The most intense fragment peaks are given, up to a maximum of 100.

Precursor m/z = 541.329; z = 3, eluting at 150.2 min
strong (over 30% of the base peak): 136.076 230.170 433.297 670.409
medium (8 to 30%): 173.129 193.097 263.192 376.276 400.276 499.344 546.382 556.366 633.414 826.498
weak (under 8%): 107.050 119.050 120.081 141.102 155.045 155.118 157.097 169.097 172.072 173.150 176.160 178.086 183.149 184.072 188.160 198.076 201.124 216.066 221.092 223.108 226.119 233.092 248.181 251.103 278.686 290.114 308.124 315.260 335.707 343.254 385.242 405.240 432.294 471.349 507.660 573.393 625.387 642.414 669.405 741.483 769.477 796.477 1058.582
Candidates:
  (tmt)-IGVGNVGYSIGK(tmt): 99%
Elemental formula: C68[13C]8H126N16[15N]2O20 | Calculated monoisotopic mass: 1620.9605 Da | Share of listed intensity explained: 83% | Bond coverage: 11 of 11 | Source protein: Photosystem I reaction center subunit II (psaD, Q4G369) | Location: 115-126 | Observed mass: 1620.965 Da | Residues the ladder does not order: none
Ions assigned: y1 = 376.276 | y2 = 433.297 | y3 = 546.382 | y4 = 633.414 | y5 = 796.477 | b1 = 343.254 | b2 = 400.276 | b3 = 499.344 | b4 = 556.366 | b5 = 670.409 | b6 = 769.477 | b7 = 826.498 | b9-H2O = 1058.582 | a1 = 315.260 | a3 = 471.349 | a5 = 642.414 | a6 = 741.483 | GV internal = 157.097 | GN internal = 172.072 | SI-CO internal = 173.129 | GY-CO internal = 193.097 | SI internal = 201.124 | GY internal = 221.092 | YS-CO internal = 223.108 | YS-H2O internal = 233.092 | YS internal = 251.103 | GYS-H2O internal = 290.114 | GYS internal = 308.124 | Imm-Y = 136.076 | whole tag = 230.170

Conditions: Sample source (organism): Emiliania huxleyi. Cells sonicated in SDS buffer, FASP/on-filter tryptic digest, TMT labelling, C18 desalting; nanoLC (EASY-nLC 1000, C18, 4 h gradient) on Q Exactive HF. Protein digestion was performed with trypsin. Acquired on Q Exactive HF with HCD.